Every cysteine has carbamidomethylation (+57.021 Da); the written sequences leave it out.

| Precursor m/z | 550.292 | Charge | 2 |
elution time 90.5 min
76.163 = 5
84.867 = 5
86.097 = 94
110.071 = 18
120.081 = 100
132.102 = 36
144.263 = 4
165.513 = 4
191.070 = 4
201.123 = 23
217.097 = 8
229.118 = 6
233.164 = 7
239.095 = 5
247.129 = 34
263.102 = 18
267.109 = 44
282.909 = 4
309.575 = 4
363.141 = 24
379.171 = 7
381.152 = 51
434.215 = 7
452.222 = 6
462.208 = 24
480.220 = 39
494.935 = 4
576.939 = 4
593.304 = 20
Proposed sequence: EHNVLIFDL (confidence 99%)
Modifications: none | Molecular formula: C51H78N12O15 | Backbone bonds with an ion: 6 of 8 | Observed mass: 1098.569 Da | Termini: one end was not made by the enzyme | Order not fixed by the main ion series: E1-H2, I6-F7
Explained peaks: 132.102 = y1 +L | 247.129 = y2 +D | 267.109 = b2 +EH | 381.152 = b3 +N | 480.220 = b4 +V | 593.304 = b5 +L | 229.118 = y2-H2O | 363.141 = b3-H2O | 462.208 = b4-H2O | 452.222 = a4 | 263.102 = internal FD | 86.097 = Imm-L/I | 110.071 = Imm-H | 120.081 = Imm-F

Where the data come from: Organism: Saccharomyces cerevisiae. Cells lysed by sonication in ProteaseMAX, reduced, alkylated, trypsin digested, desalted on Oasis HLB. Nano LC C18 (120 min gradient) on Q Exactive HF, DDA top 15. Sample details: medium: YPD. The proteins underwent trypsin digestion. Data acquired on Q Exactive HF.